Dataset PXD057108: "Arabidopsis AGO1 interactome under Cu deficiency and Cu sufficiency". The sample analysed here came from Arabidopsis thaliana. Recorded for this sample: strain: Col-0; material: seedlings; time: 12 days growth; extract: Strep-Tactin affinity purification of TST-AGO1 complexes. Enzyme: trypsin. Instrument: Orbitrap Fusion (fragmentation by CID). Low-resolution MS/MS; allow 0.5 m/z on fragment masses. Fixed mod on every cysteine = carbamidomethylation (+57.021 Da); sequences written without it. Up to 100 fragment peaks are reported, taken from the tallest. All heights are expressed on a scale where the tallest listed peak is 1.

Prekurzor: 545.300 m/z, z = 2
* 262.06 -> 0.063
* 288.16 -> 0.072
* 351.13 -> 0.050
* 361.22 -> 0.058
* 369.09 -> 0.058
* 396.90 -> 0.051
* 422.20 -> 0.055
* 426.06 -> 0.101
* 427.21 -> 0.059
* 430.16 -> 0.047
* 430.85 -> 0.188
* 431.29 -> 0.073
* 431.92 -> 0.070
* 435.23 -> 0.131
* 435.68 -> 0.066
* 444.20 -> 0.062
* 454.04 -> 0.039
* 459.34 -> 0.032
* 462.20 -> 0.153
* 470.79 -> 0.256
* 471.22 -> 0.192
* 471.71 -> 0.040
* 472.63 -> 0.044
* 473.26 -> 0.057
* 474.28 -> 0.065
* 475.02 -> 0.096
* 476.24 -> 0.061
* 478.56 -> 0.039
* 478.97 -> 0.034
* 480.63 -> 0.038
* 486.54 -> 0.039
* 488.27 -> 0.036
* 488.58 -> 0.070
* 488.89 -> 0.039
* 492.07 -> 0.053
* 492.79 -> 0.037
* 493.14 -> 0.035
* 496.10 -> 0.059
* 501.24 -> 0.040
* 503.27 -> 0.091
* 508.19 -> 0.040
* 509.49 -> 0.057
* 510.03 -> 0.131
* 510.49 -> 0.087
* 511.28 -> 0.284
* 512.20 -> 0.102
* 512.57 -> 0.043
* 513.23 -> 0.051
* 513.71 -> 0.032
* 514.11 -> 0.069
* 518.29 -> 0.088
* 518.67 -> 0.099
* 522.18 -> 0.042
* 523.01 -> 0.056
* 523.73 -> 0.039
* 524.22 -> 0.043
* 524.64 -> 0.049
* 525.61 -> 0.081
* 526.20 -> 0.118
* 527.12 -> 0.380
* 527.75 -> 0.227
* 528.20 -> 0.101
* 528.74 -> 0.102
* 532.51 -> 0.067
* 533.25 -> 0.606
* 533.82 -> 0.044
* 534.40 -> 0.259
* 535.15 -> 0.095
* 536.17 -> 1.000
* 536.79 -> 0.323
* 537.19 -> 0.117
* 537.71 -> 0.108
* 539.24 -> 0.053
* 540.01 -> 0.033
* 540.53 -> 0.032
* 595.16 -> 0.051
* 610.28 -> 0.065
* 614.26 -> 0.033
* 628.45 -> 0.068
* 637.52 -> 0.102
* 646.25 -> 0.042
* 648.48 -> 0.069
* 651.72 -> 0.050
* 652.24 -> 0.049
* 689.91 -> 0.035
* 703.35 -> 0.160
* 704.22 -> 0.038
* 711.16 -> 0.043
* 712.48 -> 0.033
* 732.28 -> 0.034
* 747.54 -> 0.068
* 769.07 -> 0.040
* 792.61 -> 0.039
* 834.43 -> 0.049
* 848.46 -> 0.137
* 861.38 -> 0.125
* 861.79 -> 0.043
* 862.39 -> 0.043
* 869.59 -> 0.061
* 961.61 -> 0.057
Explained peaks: y(2) +SR (262.06), y(3) +V (361.22), y(4) +T (462.20), y(5) +A (533.25), y(6) +I (646.25), y(7) +G (703.35), y(9) +SA (861.38), b(4)-H2O (369.09), b(5)-H2O (426.06), b(6)-H2O (539.24), b(7)-H2O (610.28), a(3) (288.16), precursor-H2O++ (536.17), y(7) 13C (704.22)
Peptide candidates: {"EVSAGIATVSR": "99%"}
Molecular formula: C45H80N14O17
Intensity explained: 27%
Bond coverage: 7 of 10
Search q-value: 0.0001
From protein: E3 ubiquitin-protein ligase RHF2A (RHF2A, Q9ZT42)
Organism: Arabidopsis thaliana
Order not fixed by the main ion series: E1-V2, S3-A4, S10-R11